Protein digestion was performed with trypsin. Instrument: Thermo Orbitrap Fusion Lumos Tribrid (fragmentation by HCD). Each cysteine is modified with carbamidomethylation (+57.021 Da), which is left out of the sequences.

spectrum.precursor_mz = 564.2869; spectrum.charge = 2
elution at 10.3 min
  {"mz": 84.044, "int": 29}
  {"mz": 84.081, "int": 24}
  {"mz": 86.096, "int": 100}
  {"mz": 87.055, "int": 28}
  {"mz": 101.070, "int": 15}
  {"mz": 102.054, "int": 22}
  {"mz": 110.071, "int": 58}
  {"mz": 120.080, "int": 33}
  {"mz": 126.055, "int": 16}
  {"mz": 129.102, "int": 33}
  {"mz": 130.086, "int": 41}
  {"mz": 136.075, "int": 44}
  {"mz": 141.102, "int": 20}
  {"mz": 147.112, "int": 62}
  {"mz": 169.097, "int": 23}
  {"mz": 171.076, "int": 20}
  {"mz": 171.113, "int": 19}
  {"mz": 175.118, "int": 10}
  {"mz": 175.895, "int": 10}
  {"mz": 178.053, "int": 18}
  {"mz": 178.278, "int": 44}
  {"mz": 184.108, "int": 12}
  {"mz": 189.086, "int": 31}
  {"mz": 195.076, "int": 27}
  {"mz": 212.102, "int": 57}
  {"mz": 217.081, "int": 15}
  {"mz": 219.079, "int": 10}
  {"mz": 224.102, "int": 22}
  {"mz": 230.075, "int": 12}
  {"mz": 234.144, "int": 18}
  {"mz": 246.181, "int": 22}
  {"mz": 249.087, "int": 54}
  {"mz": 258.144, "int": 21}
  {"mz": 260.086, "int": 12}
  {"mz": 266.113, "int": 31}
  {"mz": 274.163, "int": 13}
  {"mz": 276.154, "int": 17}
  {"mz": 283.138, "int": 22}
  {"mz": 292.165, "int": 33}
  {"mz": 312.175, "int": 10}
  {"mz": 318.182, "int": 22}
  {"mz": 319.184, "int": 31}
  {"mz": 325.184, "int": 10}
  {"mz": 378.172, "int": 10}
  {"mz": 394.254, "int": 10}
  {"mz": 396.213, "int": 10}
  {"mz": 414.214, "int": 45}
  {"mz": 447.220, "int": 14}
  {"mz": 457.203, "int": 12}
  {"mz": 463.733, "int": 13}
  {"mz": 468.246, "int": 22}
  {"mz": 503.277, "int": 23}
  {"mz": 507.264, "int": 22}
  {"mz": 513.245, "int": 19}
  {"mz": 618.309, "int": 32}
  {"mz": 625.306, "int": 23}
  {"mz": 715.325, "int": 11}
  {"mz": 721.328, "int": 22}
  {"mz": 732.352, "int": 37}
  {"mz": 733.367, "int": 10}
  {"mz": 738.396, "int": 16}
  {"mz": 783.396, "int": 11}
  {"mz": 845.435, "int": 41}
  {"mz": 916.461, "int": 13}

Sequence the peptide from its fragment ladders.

A neutral mass of 1126.559 Da follows from the precursor at m/z 564.2869 with charge 2+.

Reading from the C-terminal end, the y series starts at water plus a proton (19.018):
y1 147.112: +128.094 = K
y2 276.154: +129.042 = E
y4 503.277: +227.123 = a gap that may be A + R, or L/I + N, or Q + V (this step gives no order)
y5 618.309: +115.032 = D
y6 732.352: +114.043 = N
y7 845.435: +113.083 = L/I
y8 916.461: +71.026 = A
Last y ion to whole peptide (MH+): 211.11 = a gap that may be N + P (this step gives no order)

b ions in order from the N-terminus, measured from a proton (1.007):
b2 212.102: +211.095 = a gap that may be N + P (this step gives no order)
b3 283.138: +71.036 = A

Putting the steps together: [211.095 Da]ALND[227.123 Da]EK. This is not a full sequence. Any L could be I.

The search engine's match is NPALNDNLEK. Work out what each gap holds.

211.095 = NP (calculated 211.096)
227.123 = NL (calculated 227.127)
Calculated mass 1126.562 Da; observed 1126.559 Da.

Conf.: firm
Interpreted peaks: immonium E-H2O 84.044, immonium K-NH3 84.081, immonium L/I 86.096, a(1) 87.055, immonium E 102.054, y(1)-H2O 129.102, y(1)-NH3 130.086, PA-CO internal 141.102, y(1) 147.112, PA internal 169.097, a(2) 184.108, b(2)-NH3 195.076, b(2) 212.102, ND internal 230.075, y(2)-H2O 258.144, b(3)-NH3 266.113, y(2) 276.154, b(3) 283.138, y(7)-H2O²⁺ 414.214, LNDN internal 457.203, y(4) 503.277, y(9)²⁺ 507.264, y(5) 618.309, y(6)-NH3 715.325, b(7)-H2O 721.328, y(6) 732.352, y(7) 845.435, y(8) 916.461